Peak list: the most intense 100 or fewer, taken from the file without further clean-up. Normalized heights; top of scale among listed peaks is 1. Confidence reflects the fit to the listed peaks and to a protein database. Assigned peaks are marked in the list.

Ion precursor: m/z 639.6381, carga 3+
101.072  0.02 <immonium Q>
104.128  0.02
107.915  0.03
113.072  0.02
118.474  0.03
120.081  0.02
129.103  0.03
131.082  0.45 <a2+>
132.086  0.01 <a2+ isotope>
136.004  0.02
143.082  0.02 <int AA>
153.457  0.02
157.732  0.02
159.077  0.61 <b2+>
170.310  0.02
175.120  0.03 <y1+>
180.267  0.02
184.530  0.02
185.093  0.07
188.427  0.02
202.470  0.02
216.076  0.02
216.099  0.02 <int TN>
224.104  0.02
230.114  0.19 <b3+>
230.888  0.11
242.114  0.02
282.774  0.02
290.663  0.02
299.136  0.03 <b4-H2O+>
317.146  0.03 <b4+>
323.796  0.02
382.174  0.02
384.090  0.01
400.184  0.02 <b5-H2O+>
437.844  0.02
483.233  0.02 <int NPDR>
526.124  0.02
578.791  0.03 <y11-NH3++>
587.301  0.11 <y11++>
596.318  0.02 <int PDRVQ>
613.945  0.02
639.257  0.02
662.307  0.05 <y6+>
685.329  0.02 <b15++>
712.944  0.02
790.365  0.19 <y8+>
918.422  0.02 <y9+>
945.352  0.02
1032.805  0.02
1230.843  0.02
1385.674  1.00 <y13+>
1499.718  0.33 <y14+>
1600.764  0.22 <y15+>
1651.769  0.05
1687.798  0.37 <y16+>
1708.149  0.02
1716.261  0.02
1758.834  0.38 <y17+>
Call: SAASTNPDRVQGAGGQNMR
Reliability: 99%
Mods: none
Chemical formula: C74H125N29O29S
Calculated mass: 1915.8919 Da
Cleavages seen: 11 of 18
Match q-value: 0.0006
Order not shown by the fragments: S1-A2, P7-D8, R9-V10, G12-A13, Q16-M18

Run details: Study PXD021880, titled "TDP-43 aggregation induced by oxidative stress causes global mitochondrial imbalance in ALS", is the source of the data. Sample source (organism): Mus musculus. Proteins were proteolysed with trypsin. Mass spectrometer used: Q Exactive HF. Multiply charged fragments may be listed at their singly charged m/z, since the data were charge-deconvoluted.